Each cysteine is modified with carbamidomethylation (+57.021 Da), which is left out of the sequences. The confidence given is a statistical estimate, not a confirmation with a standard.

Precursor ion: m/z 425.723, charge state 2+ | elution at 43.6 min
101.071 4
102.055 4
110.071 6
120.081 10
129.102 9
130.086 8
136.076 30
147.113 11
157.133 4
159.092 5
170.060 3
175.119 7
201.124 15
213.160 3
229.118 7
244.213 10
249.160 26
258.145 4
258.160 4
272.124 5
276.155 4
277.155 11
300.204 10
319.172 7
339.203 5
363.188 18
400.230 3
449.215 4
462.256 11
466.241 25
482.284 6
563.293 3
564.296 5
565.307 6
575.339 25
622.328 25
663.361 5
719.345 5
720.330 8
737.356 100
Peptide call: IN(deam)GVFGSR
Chance of being right: 99%
Calculated mass: 849.4345 Da; Intensity explained: 50%; Organism: Entamoeba histolytica; Order not fixed by the main ion series: G6-S7
Identified fragments: 175.119 -> y_1 | 319.172 -> y_3 | 466.241 -> y_4 | 565.307 -> y_5 | 622.328 -> y_6 | 737.356 -> y_7 | 229.118 -> b_2 | 449.215 -> y_4-NH3 | 719.345 -> y_7-H2O | 720.330 -> y_7-NH3 | 201.124 -> a_2 | 258.145 -> a_3 | 272.124 -> int(N(deam)GV) | 120.081 -> F immonium

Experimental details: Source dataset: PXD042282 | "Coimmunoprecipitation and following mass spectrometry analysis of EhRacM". The origin of the sample is Entamoeba histolytica HM-1:IMSS. Digestion was done with trypsin. MS instrument: Orbitrap Fusion Lumos.